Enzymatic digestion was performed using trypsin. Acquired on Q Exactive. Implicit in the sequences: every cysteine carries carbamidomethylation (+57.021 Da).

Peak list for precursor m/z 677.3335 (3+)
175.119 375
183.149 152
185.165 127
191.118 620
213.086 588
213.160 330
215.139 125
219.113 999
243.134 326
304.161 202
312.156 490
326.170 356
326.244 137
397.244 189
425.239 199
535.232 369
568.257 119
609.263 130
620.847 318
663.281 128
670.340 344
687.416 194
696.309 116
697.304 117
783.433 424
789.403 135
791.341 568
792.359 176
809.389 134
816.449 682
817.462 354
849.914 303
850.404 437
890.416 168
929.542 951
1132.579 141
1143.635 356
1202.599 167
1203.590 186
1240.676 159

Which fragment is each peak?
y1 +R (175.12), y2 +E (304.16), y4 +AC (535.23), y5 +Q (663.28), y6 +Q (791.34), y7 +V (890.42), y10 +AQL (1202.60), y11²⁺ +H (670.34), y14²⁺ +PFD (849.91), b2 +FA (219.11), y13-H2O²⁺ (792.36), a2 (191.12), internal-PFDHAQ (696.31)

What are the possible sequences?
FALPFDHAQLVQQACER [high]

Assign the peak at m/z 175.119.
That peak, m/z 175.119, is y1: the last residue (R), charge 1+.